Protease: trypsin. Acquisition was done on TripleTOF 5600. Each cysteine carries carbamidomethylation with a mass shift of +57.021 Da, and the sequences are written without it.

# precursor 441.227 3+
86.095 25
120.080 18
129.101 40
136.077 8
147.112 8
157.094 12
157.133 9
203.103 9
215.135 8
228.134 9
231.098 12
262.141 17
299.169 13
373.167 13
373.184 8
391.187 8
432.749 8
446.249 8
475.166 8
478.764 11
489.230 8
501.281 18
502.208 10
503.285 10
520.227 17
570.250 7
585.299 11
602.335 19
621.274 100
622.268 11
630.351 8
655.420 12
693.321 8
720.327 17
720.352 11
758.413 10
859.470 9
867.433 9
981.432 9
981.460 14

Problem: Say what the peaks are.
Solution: y1 (147.11), y2 (262.14), y3 (391.19), y4 (520.23), y5 (621.27), y6 (720.35), y8 (981.46), b2 (157.09), b3 (228.13), b6 (602.34), y3-H2O (373.17), y4-H2O (502.21), b6-NH3 (585.30), a2 (129.10), internal TE-CO (203.10), internal TE (231.10), internal TEED (475.17), immonium L/I (86.10), immonium F (120.08)

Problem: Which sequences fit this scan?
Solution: GVAINFVTEEDK, secure, 99%

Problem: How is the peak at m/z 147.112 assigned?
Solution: The peak at m/z 147.112 is the ion y1, which here means the last residue (K), charge 1+.

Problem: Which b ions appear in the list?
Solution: b2, b3 and b6.